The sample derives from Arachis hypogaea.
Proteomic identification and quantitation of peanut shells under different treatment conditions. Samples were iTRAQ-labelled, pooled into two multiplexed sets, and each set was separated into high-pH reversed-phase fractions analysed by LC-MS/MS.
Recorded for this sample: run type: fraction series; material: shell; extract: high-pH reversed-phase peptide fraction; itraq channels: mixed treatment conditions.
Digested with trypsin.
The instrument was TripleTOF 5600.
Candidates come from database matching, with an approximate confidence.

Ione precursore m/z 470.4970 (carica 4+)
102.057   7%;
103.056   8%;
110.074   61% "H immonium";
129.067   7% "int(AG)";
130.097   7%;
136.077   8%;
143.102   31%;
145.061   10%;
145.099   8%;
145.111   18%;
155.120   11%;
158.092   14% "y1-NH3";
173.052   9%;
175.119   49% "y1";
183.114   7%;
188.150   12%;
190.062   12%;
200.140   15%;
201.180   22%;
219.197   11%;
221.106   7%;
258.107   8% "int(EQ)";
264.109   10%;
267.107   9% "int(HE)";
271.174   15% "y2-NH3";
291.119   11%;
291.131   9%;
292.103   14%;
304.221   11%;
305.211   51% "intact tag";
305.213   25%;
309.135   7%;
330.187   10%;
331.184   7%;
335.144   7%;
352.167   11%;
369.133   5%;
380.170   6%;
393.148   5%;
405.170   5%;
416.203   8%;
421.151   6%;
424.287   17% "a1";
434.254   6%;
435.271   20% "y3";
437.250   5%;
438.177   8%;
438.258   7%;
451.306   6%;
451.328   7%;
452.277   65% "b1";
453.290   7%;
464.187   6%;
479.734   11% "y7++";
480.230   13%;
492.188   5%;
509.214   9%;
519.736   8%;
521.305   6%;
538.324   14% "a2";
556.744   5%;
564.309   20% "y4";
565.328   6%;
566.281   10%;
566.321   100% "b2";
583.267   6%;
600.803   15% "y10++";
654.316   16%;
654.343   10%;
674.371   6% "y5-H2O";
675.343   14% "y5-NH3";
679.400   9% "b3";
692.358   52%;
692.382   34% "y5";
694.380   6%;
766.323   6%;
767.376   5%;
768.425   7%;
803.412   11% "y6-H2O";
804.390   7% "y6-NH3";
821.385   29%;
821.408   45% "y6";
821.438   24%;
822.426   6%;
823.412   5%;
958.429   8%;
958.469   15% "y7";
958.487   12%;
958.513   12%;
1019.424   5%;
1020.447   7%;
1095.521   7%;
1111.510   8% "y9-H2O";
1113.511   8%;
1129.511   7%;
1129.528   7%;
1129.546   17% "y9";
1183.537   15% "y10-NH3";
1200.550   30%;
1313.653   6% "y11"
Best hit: [iTRAQ8plex]-FNLAGNHEQEFLR
Confidence in the match: 0.99
Modifications: an iTRAQ 8-plex tag on the N-terminus
Chemical formula: C77[13C]7H127N24[15N]O24
Precursor error: -5.4 ppm
Matched intensity: 47%